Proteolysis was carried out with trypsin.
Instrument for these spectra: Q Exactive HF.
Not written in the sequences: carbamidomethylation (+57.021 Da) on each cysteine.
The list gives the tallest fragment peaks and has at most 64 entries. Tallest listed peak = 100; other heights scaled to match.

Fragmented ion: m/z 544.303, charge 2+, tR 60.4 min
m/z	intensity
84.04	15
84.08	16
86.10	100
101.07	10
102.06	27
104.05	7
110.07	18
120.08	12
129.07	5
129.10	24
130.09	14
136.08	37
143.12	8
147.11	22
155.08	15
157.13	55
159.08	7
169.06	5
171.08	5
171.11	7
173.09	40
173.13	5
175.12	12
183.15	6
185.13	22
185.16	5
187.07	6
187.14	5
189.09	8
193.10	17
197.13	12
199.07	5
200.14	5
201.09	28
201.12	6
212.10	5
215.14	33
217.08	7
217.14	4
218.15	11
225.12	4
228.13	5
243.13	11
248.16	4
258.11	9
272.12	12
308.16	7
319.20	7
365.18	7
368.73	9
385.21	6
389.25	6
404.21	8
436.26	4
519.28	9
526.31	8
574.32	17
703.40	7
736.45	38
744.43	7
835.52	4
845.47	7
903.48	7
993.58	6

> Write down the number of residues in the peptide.
Peptide length = 11 residues.

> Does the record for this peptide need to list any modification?
Negative.

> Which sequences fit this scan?
1. AIAEAIAEATK (very strong, 99%)

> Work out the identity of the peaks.
84.04 is immonium E-H2O, 84.08 is immonium K-NH3, 86.10 is immonium L/I, 102.06 is immonium E, 129.10 is y1-H2O, 130.09 is y1-NH3, 147.11 is y1, 157.13 is a2, 185.13 is b2, 248.16 is y2, 272.12 is int(AEA), 319.20 is y3, 385.21 is b4, 519.28 is y5, 703.40 is y7, 903.48 is y9

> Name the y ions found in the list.
y1, y2, y3, y5, y7 and y9.

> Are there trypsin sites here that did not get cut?
Missed cleavages: none.